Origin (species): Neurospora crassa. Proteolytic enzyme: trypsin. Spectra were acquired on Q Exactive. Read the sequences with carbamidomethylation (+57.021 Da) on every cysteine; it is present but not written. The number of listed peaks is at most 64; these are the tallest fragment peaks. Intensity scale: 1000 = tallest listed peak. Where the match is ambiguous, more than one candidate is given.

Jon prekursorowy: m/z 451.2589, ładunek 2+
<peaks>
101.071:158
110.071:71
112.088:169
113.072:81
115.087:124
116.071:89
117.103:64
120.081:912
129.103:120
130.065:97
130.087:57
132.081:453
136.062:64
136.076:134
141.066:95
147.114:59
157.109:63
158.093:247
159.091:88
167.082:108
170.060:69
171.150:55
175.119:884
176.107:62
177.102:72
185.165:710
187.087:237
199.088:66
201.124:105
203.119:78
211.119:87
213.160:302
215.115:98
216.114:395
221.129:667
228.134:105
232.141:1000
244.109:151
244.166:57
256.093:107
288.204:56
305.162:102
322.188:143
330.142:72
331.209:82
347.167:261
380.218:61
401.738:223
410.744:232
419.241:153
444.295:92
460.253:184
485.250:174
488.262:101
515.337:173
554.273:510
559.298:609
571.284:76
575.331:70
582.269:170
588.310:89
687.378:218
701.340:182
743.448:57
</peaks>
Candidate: GTDIAIVGR, secure, 99%
Error: +0.4 ppm
Share of listed intensity explained: 24%
Species: Neurospora crassa
Measured neutral mass: 900.503 Da
Explained peaks: 112.09: R-NH3 immonium, 141.07: b_2-H2O, 157.11: y_1-H2O, 158.09: y_1-NH3, 175.12: y_1, 215.12: y_2-NH3, 232.14: y_2, 256.09: b_3-H2O, 331.21: y_3, 444.30: y_4, 515.34: y_5, 743.45: y_7